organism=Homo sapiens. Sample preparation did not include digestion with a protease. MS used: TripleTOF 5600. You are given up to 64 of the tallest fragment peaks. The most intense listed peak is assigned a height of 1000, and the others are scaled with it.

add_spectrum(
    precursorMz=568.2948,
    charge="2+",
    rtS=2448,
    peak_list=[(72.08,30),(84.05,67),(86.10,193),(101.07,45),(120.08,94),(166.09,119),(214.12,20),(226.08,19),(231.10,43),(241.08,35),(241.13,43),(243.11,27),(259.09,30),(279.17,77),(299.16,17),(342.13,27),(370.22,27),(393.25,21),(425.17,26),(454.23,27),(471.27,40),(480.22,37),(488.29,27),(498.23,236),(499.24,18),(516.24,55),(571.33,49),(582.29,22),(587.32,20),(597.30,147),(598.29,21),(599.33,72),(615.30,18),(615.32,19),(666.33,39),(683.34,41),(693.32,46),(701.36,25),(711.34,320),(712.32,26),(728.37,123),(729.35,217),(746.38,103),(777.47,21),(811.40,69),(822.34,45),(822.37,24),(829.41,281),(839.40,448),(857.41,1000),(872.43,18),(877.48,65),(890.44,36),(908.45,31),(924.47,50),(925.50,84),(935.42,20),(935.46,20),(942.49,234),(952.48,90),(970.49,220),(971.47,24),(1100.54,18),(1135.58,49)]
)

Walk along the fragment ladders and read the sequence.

Precursor (2+) at m/z 568.2948: neutral mass 1134.575 Da.

Start at 19.018 (water plus a proton) and follow the y series from the C-terminus:
y1 166.09: +147.07 = F
y2 279.17: +113.08 = L/I
y(n) 877.48: +598.31 = a gap of unknown composition
Delta mass, final y ion to intact peptide (MH+): 258.10 = maybe E + E

b series read N-terminus first; origin at a proton (1.007):
b2 259.09: +258.08 = maybe E + E
b4 516.24: +257.15 = a gap, perhaps E + K, or R + T
b5 615.30: +99.06 = V
b6 729.35: +114.05 = N
b7 857.41: +128.06 = Q
b8 970.49: +113.08 = L/I
Gap from the last b ion to MH+ - H2O: 147.08 = F

Sequence with mass gaps: <258.08><257.15>VNQLF. Leu and Ile weigh the same, so both are written L.

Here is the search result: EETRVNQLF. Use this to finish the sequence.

258.08: EE, 258.085 by calculation
257.15: TR, 257.149 by calculation
The whole peptide comes to 1134.567 Da, against 1134.575 measured.

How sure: 99%
Marked peaks:
imm. F: 120.08
y1+: 166.09
int VN: 214.12
a2+: 231.10
b2-H2O+: 241.08
int NQ: 243.11
b2+: 259.09
y2+: 279.17
b5-H2O++: 299.16
b3-H2O+: 342.13
int RVN: 370.22
b4-H2O+: 498.23
b4+: 516.24
a5+: 587.32
b5-H2O+: 597.30
b5-NH3+: 598.29
b5+: 615.30
a6+: 701.36
b6-H2O+: 711.34
b6-NH3+: 712.32
b6+: 729.35
a7+: 829.41
b7-H2O+: 839.40
b7+: 857.41
y7+: 877.48
b8-H2O+: 952.48
b8+: 970.49
prec+: 1135.58